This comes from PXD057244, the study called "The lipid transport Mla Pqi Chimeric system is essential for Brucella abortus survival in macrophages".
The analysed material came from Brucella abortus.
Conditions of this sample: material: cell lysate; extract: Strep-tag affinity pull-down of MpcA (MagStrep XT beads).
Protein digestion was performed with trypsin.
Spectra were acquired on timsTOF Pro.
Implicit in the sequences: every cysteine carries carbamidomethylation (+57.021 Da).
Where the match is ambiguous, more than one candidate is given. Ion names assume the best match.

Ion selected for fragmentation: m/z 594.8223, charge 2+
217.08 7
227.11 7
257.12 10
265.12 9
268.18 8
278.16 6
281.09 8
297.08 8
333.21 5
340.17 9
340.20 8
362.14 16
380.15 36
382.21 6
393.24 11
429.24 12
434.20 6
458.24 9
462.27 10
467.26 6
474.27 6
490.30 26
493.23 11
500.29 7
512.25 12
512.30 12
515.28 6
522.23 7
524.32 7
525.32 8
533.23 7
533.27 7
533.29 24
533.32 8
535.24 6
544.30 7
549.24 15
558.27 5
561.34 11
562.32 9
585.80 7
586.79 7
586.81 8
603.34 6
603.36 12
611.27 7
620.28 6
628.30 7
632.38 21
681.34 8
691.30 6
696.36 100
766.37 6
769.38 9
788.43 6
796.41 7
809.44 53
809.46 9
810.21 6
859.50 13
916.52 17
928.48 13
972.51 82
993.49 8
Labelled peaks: y3 = 393.24, y4 = 490.30, y5 = 561.34, y6 = 632.38, y9 = 859.50, y10 = 916.52, b8 = 628.30, y5-NH3 = 544.30, y11-H2O++ = 500.29, b8-NH3 = 611.27, b9-H2O = 681.34, p-H2O++ = 585.80
Call: GNTGGGLAAPVFK
ID confidence: 99%
Also possible: none
Modifications: none; Chemical formula: C53H85N15O16; Theoretical neutral mass: 1187.6299 Da; Cleavages seen: 6 of 12; Protein's organism: Brucella abortus; Precursor neutral mass: 1187.630 Da